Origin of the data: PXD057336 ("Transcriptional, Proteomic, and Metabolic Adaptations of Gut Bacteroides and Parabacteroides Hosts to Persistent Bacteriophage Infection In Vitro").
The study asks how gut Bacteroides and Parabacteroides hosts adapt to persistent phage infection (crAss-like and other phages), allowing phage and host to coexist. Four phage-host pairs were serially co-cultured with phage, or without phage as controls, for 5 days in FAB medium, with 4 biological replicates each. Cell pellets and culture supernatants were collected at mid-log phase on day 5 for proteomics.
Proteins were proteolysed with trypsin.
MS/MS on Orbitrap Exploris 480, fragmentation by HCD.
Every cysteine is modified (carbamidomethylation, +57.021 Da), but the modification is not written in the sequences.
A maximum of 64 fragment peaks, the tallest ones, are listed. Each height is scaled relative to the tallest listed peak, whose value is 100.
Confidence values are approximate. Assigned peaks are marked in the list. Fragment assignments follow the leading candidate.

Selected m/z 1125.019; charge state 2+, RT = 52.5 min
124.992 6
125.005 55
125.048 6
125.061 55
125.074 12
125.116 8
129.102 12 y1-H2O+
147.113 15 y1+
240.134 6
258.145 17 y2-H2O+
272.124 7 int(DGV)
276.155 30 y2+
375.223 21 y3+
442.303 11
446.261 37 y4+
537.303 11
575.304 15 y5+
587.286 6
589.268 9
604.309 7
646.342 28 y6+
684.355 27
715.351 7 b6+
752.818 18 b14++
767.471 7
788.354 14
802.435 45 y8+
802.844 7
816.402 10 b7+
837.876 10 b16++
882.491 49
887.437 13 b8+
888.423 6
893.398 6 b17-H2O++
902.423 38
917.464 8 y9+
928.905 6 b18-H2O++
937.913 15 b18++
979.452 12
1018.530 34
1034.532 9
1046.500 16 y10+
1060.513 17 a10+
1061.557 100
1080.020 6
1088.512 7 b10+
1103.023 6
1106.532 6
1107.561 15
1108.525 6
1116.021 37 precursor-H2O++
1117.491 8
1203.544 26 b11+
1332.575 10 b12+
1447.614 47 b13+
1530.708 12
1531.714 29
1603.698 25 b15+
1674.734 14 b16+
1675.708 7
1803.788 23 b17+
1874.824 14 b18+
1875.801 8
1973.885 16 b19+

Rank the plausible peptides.
1. VCADRITASNDEDGVAEAVEK | 0.99